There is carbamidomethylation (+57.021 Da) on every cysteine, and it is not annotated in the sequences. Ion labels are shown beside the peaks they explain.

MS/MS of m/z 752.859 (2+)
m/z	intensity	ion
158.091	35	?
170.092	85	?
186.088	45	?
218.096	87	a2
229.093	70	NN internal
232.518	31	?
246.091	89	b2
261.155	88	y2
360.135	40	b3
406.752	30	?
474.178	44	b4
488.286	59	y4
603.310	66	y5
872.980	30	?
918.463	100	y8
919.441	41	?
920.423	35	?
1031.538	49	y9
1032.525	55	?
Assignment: NMNNIDSIDNINK (confidence 99%)
Monoisotopic mass: 1503.6988 Da | Cleavages seen: 7 of 12 | Precursor neutral mass: 1503.703 Da | Order not fixed by the main ion series: N1-M2, D6-I8, N10-I11, N12-K13

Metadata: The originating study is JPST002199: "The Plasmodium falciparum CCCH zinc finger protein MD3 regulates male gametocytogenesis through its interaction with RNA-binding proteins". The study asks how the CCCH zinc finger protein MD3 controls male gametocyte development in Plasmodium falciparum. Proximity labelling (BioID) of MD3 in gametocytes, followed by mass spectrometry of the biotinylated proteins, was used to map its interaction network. Sample conditions: organism: Plasmodium falciparum. The enzyme used for digestion was trypsin. Spectra were acquired by HCD fragmentation.